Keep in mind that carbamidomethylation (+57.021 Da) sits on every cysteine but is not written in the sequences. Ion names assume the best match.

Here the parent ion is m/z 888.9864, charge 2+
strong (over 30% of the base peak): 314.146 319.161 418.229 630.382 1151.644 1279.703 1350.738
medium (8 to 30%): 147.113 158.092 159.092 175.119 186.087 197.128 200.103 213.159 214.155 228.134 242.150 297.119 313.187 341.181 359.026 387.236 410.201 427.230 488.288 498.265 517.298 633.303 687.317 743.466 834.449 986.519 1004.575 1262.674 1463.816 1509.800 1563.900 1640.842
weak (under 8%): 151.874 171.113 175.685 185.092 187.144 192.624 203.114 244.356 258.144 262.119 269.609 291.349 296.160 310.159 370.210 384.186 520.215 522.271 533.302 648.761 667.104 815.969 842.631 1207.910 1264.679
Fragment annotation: 147.113 y1 +K, 319.161 y3 +GD, 418.229 y4 +V, 517.298 y5 +V, 630.382 y6 +L, 743.466 y7 +I, 1004.575 y9 +NF, 1151.644 y10 +F, 1279.703 y11 +Q, 1350.738 y12 +A, 1463.816 y13 +L, 186.087 b2 +NA, 314.146 b3 +Q, 427.230 b4 +L, 498.265 b5 +A, 1262.674 y11-NH3, 297.119 b3-NH3, 410.201 b4-NH3, 158.092 a2, 200.103 int AQ, 213.159 int LV, 214.155 int QL-CO, 242.150 int QL, 262.119 int FN, 313.187 int AQL, 488.288 int NFIL, 522.271 int FNFI
Possible sequences:
- NAQLAQFNFILVVGDK (99%)
Elemental formula: C82H129N21O23
Cleavages seen: 12 of 15
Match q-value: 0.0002
Taxon: Drosophila melanogaster
Precursor neutral mass: 1775.958 Da
Order taken from the database: N1-A2, N8-F9, G14-D15

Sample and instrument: The sample material stems from Drosophila melanogaster. The sample: material: ovary; extract: streptavidin-enriched biotinylated peptides. Digest: trypsin. Peptides were fragmented with HCD and the spectra were recorded on Orbitrap Eclipse.